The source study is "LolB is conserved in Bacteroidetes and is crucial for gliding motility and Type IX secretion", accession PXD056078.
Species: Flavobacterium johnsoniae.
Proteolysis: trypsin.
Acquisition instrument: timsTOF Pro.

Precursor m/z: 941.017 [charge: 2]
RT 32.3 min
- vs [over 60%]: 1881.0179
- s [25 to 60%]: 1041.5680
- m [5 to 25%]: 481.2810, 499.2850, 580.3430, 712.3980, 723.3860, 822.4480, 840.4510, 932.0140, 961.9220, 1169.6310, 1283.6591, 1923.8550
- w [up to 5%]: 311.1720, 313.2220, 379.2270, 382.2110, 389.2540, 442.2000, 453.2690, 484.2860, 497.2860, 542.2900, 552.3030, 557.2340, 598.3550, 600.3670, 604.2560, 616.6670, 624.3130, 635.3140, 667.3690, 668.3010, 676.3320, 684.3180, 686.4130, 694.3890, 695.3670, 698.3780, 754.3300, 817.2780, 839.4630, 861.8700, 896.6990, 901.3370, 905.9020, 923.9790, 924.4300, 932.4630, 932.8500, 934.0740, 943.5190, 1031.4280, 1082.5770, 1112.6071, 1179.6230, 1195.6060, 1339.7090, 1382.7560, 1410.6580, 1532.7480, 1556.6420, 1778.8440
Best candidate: AAGVTVVNGAPGSNPTVTIR
How sure: fairly high, 90%
Mods: none
Elemental formula: C80H137N25O27
Share of listed intensity explained: 64%
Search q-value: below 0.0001
Taxon: Flavobacterium johnsoniae
Neutral mass: 1880.019 Da
Residues whose order the peaks leave open: A1-V6, P11-N14, P15-V17, T18-R20
Fragment ions:
  382.2110 b5-H2O
  389.2540 y3
  481.2810 b6-H2O
  499.2850 b6
  580.3430 b7-H2O
  598.3550 b7
  686.4130 y6
  694.3890 b8-H2O
  695.3670 b8-NH3
  712.3980 b8
  822.4480 b10-H2O
  840.4510 b10
  932.0140 parent-H2O 2+
  1041.5680 y10
  1112.6071 y11
  1169.6310 y12
  1195.6060 b14
  1283.6591 y13
  1382.7560 y14
  1881.0179 parent